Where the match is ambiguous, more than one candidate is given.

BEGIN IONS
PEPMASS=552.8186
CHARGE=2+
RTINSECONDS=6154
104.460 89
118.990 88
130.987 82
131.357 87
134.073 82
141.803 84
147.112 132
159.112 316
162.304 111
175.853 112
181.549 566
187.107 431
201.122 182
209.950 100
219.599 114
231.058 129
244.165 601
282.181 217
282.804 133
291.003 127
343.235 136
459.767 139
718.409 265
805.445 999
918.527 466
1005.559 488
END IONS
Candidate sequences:
  VSISDLFVPK (prob. 99%)
Modified residues: none; Precursor mass error: -0.0 ppm; Bonds covered: 7 of 9; Measured neutral mass: 1103.623 Da; Peptide ends: one end was not made by the enzyme; Order taken from the database: D5-F7
Explained peaks:
805.445	y7
244.165	y2
1005.559	y9
918.527	y8
187.107	b2
159.112	a2
718.409	y6
282.181	b3-H2O
201.122	int(SI)
459.767	y8(2+)
343.235	y3
147.112	y1

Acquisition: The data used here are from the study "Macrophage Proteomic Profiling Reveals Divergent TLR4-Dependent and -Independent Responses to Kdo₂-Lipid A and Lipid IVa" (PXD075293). Sampled organism(s): Mus musculus. Sample details: strain: immortalized bone-marrow-derived macrophages (iBMDM); material: cells; genotype: AOAH knockout; treatment: Pam3CSK4 priming then transfected Kdo2-lipid A (double stimulation); time: 6 h priming then 24 h transfection. Proteins were digested with trypsin. For these measurements the instrument was LTQ Orbitrap Elite and fragmentation was done by HCD.